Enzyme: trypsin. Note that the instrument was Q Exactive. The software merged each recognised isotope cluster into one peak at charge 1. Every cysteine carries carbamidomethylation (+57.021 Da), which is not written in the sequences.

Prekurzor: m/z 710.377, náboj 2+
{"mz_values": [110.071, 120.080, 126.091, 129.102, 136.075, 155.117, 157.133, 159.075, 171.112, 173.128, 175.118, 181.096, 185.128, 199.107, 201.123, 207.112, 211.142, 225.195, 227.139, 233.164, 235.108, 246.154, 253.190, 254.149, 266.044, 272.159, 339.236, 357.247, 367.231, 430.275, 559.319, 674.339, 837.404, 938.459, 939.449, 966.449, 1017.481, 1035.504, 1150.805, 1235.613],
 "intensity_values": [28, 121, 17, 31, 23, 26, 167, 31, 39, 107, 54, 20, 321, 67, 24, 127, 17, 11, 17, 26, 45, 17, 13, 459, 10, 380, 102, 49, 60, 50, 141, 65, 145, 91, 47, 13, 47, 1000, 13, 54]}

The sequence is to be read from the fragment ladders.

A precursor at m/z 710.377 with charge 2+ means a neutral mass of 1418.739 Da.

Starting from water plus a proton (19.018), the y series reads from the C-terminus:
y1 175.118: +156.100 = R
y2 246.154: +71.036 = A
y4 430.275: +184.121 = tentatively A + L/I, order unknown
y5 559.319: +129.044 = E
y6 674.339: +115.020 = D
y7 837.404: +163.065 = Y
y8 938.459: +101.055 = T
y9 1035.504: +97.045 = P
y11 1235.613: +200.109 = tentatively L/I + S, or T + V, order unknown
Between the last y ion and the whole peptide (MH+): 184.13 = tentatively A + L/I, order unknown

The b series is read from the N-terminus and starts from a proton (1.007):
b2 185.128: +184.121 = tentatively A + L/I, order unknown
b3 272.159: +87.031 = S

Given the precursor mass, the b ion at 272.159 and the y ion at 1035.504 break bonds that are 113.09 apart: L/I

That gives (184.121 Da)SLPTYDE(184.121 Da)AR; these steps do not settle the rest. L = Leu or Ile.

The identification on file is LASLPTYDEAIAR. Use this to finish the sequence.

184.121: LA, 184.121 by calculation
184.121: AI, 184.121 by calculation
Total: 1418.741 Da calculated, 1418.739 Da from the precursor.

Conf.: secure, 99%
Assignments:
136.08 → Imm-Y
157.13 → a2
159.08 → internal AS
171.11 → internal PT-CO
173.13 → internal SL-CO
175.12 → y1
181.10 → internal PT-H2O
185.13 → b2
199.11 → internal PT
201.12 → internal SL
211.14 → internal LP
246.15 → y2
254.15 → b3-H2O
272.16 → b3
367.23 → b4-H2O
430.28 → y4
559.32 → y5
674.34 → y6
837.40 → y7
938.46 → y8
1035.50 → y9
1235.61 → y11